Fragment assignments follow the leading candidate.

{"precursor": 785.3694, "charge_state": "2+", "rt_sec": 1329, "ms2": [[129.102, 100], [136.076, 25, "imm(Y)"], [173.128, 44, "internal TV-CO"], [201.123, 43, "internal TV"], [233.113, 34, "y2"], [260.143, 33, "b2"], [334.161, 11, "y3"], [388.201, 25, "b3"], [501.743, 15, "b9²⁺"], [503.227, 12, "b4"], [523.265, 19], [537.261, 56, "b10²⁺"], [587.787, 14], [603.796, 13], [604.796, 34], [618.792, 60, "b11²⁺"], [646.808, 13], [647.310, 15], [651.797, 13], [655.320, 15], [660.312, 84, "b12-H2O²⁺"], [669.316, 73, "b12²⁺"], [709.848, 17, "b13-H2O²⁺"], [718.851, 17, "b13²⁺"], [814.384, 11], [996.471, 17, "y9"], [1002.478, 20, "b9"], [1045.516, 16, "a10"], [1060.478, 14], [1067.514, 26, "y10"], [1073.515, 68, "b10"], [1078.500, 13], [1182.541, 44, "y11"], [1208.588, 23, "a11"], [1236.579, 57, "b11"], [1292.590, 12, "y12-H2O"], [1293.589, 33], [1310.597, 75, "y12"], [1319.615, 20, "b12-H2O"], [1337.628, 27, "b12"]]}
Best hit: MKQDASRNAAYTVD (prob. 0.99)
Calculated mass: 1568.7253 Da | Precursor error: -0.7 ppm | Share of listed intensity explained: 76% | Bond coverage: 9 of 13 | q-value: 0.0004 | From protein: Nucleoporin Nup37 (NUP37, Q8NFH4) | Location: 1-14 | Species: Homo sapiens | Stretches of unproven order: M1-K2, S6-A9

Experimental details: The study covers Escherichia coli and Homo sapiens. The sample: strain: A549; material: cells. No protease was added before measurement. Peptides were fragmented with HCD and the spectra were recorded on Orbitrap Exploris 480.